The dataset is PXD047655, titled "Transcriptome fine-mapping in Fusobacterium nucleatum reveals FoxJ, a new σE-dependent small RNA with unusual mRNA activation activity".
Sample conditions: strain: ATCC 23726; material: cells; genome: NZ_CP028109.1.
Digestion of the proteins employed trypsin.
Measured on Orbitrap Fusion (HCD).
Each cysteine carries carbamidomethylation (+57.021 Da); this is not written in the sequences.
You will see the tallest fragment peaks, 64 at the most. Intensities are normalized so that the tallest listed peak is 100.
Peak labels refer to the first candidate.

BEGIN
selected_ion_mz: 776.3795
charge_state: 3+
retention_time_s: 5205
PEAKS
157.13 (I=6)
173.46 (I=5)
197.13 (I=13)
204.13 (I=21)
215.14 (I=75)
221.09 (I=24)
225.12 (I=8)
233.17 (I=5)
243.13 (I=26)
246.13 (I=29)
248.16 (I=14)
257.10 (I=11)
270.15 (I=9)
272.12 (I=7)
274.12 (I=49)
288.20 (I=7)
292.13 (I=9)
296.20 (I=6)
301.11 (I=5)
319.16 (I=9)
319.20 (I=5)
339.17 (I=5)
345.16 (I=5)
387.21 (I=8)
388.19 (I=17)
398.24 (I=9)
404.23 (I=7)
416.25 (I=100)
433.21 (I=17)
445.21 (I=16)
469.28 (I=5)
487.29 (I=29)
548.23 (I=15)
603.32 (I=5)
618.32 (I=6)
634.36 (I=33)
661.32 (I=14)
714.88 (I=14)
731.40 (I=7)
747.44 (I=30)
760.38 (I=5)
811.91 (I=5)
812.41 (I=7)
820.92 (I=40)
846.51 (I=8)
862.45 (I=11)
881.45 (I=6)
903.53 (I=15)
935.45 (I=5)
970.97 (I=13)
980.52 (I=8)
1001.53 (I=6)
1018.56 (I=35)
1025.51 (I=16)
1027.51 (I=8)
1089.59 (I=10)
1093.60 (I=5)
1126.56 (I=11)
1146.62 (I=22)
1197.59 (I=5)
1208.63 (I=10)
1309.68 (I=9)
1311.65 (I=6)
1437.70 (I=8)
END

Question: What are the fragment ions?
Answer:
m/z 204.13: y2
m/z 319.16: y3
m/z 433.21: y4
m/z 548.23: y5
m/z 661.32: y6
m/z 760.38: y7
m/z 1001.53: y10
m/z 714.88: y14++
m/z 820.92: y16++
m/z 935.45: y18++
m/z 970.97: y19++
m/z 1027.51: y20++
m/z 274.12: b2
m/z 387.21: b3
m/z 811.91: y16-H2O++
m/z 812.41: y16-NH3++
m/z 881.45: b17-H2O++
m/z 246.13: a2
m/z 301.11: internal AND
m/z 345.16: internal CIA

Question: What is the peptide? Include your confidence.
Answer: {"ICIANDPDGDRVGLAVLDNDGK": "99%"}

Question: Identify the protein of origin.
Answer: Phosphoglucomutase/phosphomannomutase, alpha/beta/alpha domain II (pgm, D5RAG9), residues 316 to 337.

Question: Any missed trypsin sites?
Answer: missed=1; after R11.

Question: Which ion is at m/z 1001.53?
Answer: m/z 1001.53: y10, the last 10 residues (GLAVLDNDGK), charge 1+.

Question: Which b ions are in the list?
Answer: b2 and b3.